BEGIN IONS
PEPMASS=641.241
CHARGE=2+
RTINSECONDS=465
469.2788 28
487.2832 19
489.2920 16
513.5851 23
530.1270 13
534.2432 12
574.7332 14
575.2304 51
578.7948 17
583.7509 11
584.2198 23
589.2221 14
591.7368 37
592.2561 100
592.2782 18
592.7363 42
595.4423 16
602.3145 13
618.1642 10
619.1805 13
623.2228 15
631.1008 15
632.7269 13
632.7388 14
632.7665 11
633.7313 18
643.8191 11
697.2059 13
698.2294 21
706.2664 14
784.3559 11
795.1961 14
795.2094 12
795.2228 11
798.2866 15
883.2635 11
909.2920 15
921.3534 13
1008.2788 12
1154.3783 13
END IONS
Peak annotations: 469.28 (y4-H2O) | 487.28 (y4) | 574.73 (y9-H2O²⁺) | 592.26 (precursor-H3PO4²⁺) | 602.31 (y5) | 632.73 (precursor-NH3²⁺) | 795.20 (b6) | 909.29 (b8-H3PO4)
Suggested sequence: DHS[Phospho]MEDPDKK
Confidence: 90%
Could also be: n/a
PTMs: phosphorylation on S3; Elemental formula: C48H77N14O23PS; Calculated mass: 1280.4744 Da; Matched intensity: 28%; Bonds covered: 2 of 9; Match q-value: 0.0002; Protein match: (E3-independent) E2 ubiquitin-conjugating enzyme (UBE2O, Q9C0C9); Protein positions: 409-418; Neutral mass: 1280.467 Da; Order not shown by the fragments: D1-E5, P7-K10

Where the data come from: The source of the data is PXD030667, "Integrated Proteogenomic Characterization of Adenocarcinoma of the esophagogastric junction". The biological material was derived from Homo sapiens. Cleaved with trypsin. Mass spectrometer used: autoflex.